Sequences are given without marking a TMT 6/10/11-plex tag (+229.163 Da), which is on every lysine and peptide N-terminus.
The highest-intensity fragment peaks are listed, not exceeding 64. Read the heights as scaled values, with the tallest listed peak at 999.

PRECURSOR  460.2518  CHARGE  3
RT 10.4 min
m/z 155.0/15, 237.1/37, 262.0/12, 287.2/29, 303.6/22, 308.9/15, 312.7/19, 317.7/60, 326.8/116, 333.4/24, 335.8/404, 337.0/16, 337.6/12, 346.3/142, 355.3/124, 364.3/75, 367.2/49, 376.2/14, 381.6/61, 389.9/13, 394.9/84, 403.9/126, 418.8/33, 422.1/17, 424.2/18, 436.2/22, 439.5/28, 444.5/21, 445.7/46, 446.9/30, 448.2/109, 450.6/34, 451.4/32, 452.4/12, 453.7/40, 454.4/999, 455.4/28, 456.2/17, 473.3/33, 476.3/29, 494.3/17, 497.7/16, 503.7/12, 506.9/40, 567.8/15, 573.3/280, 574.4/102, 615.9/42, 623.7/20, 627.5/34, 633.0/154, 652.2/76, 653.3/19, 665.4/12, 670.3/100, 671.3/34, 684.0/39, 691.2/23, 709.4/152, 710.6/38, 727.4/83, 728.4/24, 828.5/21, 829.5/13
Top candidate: HSPTGPPGFPR - confident
Modifications: only the fixed ones; Elemental formula: C60[13C]4H96N17[15N]O16; Mass error: -1.5 ppm; Backbone bonds with an ion: 6 of 10; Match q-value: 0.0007; Protein match: RNA-binding protein 10 (RBM10, P98175); Location: 88-98; Protein's organism: Homo sapiens; Measured neutral mass: 1377.734 Da; Stretches of unproven order: S2-P3, G8-R11
Assigned peaks: 287.2: y5(2+); 326.8: b4(2+); 335.8: y6(2+); 346.3: b5-H2O(2+); 355.3: b5(2+); 364.3: y7(2+); 367.2: b1; 394.9: b6-H2O(2+); 403.9: b6(2+); 436.2: b2-H2O; 476.3: y4; 506.9: y10(2+); 573.3: y5; 574.4: y5 M+1; 670.3: y6; 671.3: y6 M+1; 709.4: b5; 710.6: b5 M+1; 727.4: y7; 728.4: y7 M+1; 828.5: y8; 829.5: y8 M+1

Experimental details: Origin (species): Homo sapiens. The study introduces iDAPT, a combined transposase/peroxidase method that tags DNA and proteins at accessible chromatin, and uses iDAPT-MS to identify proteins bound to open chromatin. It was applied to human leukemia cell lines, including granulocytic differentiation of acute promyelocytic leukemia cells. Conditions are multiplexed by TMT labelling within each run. Proteolysis was carried out with trypsin. Spectra from LTQ Orbitrap, fragmentation method CID. MS2 resolution: low (0.5 m/z tolerance).